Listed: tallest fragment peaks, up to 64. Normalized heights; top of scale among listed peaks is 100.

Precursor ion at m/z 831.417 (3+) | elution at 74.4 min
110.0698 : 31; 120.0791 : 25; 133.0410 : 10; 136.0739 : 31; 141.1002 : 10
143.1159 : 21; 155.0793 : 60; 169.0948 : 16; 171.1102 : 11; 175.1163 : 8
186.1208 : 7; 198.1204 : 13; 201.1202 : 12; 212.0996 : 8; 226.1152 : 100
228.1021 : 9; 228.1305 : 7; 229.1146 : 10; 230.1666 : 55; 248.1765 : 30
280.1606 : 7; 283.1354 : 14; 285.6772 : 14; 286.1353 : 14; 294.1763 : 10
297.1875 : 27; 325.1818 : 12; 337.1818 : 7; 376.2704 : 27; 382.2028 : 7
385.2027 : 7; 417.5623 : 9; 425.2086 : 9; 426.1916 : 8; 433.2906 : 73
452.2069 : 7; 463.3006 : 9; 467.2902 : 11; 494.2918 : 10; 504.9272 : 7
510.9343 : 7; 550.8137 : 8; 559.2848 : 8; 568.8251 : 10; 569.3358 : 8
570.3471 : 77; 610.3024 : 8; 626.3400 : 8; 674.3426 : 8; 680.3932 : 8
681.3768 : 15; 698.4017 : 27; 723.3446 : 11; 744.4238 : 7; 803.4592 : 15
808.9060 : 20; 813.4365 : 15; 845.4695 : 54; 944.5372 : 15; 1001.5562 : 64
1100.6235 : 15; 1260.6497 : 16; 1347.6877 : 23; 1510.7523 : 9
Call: GPAVGIDLGTTYSC[Carbamidomethyl]VGVFQHGK[TMT6plex] (99%)
Modified residues: carbamidomethylation on C14 and a TMT 6/10/11-plex tag on K22
Matched intensity: 76%
Bond coverage: 15 of 21
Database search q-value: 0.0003
Protein match: Heat shock cognate 71 kDa protein (Hspa8, P63017)
Species: Mus musculus
Neutral mass: 2491.229 Da
Peak identities:
* 110.07 = imm. H
* 120.08 = imm. F
* 133.04 = imm. C(cam)
* 136.07 = imm. Y
* 141.10 = int PA-CO
* 143.12 = int AV-CO
* 155.08 = b2
* 169.09 = int PA
* 171.11 = int AV
* 198.12 = a3
* 201.12 = int ID-CO
* 226.12 = b3
* 228.13 = int AVG
* 229.11 = int ID
* 230.17 = tag ion
* 285.68 = y3++
* 286.14 = int GID
* 297.19 = a4
* 325.18 = b4
* 376.27 = y1
* 382.20 = b5
* 385.20 = int VGID
* 433.29 = y2
* 550.81 = y8++
* 570.35 = y3
* 674.34 = y10++
* 680.39 = y4-H2O
* 681.38 = y4-NH3
* 698.40 = y4
* 845.47 = y5
* 944.54 = y6
* 1001.56 = y7
* 1100.62 = y8
* 1260.65 = y9
* 1347.69 = y10
* 1510.75 = y11

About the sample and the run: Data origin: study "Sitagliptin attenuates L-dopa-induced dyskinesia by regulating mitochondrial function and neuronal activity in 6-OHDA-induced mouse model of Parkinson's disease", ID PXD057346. The sample material stems from Mus musculus. Sample conditions: run type: fraction series; material: striatum; mixed conditions: vehicle + L-dopa and sitagliptin + L-dopa; fraction: fraction 05. Proteolysis: trypsin. MS/MS on Orbitrap Exploris 240, fragmentation by HCD.